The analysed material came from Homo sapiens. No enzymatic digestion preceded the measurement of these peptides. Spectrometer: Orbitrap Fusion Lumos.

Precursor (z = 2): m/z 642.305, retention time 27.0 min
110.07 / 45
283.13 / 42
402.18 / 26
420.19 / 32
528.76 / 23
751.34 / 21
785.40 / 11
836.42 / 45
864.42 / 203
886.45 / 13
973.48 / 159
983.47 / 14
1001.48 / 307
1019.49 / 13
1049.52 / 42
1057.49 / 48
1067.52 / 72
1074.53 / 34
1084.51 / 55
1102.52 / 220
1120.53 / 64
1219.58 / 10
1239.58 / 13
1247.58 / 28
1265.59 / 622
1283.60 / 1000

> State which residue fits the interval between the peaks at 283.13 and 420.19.
The difference is 137.06, which corresponds to histidine (H), residue mass 137.06.

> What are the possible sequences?
  SEYRQSLHTY (confidence 99%)

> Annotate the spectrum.
110.07: imm(H)
283.13: y2
402.18: y3-H2O
420.19: y3
751.34: b6
836.42: a7
864.42: b7
886.45: y7-H2O
973.48: a8
983.47: b8-H2O
1001.48: b8
1049.52: y8-H2O
1067.52: y8
1074.53: a9
1084.51: b9-H2O
1102.52: b9
1283.60: parent

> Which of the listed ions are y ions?
y2, y3 and y8.

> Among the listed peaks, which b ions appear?
b6, b7, b8 and b9.